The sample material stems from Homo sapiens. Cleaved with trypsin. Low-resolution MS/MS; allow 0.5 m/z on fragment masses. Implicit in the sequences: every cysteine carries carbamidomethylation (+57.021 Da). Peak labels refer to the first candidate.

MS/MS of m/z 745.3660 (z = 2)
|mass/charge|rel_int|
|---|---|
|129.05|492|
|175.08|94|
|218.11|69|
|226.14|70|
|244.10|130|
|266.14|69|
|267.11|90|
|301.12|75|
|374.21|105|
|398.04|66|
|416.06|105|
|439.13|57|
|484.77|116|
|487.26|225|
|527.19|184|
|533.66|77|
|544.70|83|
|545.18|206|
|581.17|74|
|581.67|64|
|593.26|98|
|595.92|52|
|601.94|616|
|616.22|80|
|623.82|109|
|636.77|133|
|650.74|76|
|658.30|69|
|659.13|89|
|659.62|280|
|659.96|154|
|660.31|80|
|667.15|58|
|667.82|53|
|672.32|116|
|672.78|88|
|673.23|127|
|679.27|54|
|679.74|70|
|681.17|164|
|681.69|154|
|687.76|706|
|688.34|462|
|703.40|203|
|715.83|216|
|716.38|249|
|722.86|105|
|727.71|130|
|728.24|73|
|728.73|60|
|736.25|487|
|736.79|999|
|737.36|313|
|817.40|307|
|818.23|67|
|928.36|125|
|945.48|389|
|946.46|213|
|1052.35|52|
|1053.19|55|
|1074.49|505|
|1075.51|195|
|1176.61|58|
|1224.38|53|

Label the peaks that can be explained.
218.11,y(2)+ +AK
374.21,y(3)+ +R
487.26,y(4)+ +L
616.22,y(5)+ +E
703.40,y(6)+ +S
817.40,y(7)+ +N
945.48,y(8)+ +Q
1074.49,y(9)+ +E
601.94,y(10)++ +K
659.62,y(11)++ +D
687.76,y(12)++ +G
416.06,b(4)+
545.18,b(5)+ +E
673.23,b(6)+ +Q
636.77,b(11)++
672.32,b(12)++ +A
129.05,y(1)-H2O+
928.36,y(8)-NH3+
398.04,b(4)-H2O+
527.19,b(5)-H2O+
736.79,precursor-H2O++
818.23,y(7)+ 13C
946.46,y(8)+ 13C
1075.51,y(9)+ 13C

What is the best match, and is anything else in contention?
DGDKEQNSELRAK, firm, 99%

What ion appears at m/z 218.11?
Identity of m/z 218.11: y(2)+ - the last 2 residues (AK), charge 1+.

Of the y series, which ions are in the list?
y2, y3, y4, y5, y6, y7, y8, y9, y10, y11 and y12.